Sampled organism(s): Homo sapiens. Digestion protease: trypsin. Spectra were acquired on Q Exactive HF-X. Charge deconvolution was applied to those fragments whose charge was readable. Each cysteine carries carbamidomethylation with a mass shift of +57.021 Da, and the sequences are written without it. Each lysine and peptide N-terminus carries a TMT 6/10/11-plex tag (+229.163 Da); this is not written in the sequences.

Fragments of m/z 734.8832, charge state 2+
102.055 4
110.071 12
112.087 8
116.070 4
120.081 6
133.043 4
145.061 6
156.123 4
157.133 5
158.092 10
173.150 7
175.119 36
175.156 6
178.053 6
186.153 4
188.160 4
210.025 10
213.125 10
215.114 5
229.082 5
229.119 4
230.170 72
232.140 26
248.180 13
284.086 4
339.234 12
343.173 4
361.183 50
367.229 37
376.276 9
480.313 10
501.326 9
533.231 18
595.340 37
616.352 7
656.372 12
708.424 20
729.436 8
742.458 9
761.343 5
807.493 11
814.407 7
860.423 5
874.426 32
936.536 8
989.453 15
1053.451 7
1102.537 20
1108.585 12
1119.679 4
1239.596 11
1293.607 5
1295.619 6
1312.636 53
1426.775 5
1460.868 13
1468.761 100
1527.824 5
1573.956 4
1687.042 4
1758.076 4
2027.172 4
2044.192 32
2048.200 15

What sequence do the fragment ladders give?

Since the precursor at m/z 734.8832 has charge 2+, its neutral mass is 1467.752 Da.

y series, reading in from the C-terminus, initial value water plus a proton (19.018):
y1 175.119: +156.101 = R
y2 232.140: +57.021 = G
y3 361.183: +129.043 = E
y5 533.231: +172.048 = a gap that may be D + G (this step gives no order)
y7 761.343: +228.112 = a gap that may be D + L/I, or E + V, or M + P (this step gives no order)
y8 874.426: +113.083 = L/I
y9 989.453: +115.027 = D
y10 1102.537: +113.084 = L/I
MH+ exceeds the last y ion by 366.22, corresponding to H with the terminal +229.16

Stepping through the b ions from the N-terminus, beginning from a proton (1.007):
b1 367.229: +366.222 = H with the terminal +229.16
b2 480.313: +113.084 = L/I
b3 595.340: +115.027 = D
b4 708.424: +113.084 = L/I
b5 807.493: +99.069 = V
b6 936.536: +129.043 = E
b8 1108.585: +172.049 = a gap that may be D + G (this step gives no order)
Remainder from the last b ion to MH+ minus water: 342.16 = a gap that may be R + W (this step gives no order)

These steps get as far as HLDLVE<gap 172.049>EGR, leaving the gaps open. Any L could be I.

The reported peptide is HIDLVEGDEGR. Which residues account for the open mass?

GD weighs 172.048, for the gap of 172.049.
Calculated mass 1467.752 Da; observed 1467.752 Da.

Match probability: 0.99
Assignments:
175.119,y1
232.140,y2
361.183,y3
533.231,y5
761.343,y7
874.426,y8
989.453,y9
1102.537,y10
367.229,b1
480.313,b2
595.340,b3
708.424,b4
807.493,b5
936.536,b6
1108.585,b8
158.092,y1-NH3
215.114,y2-NH3
343.173,y3-H2O
339.234,a1
1468.761,p
229.119,ID internal
102.055,imm. E
110.071,imm. H
112.087,imm. R-NH3
230.170,tag ion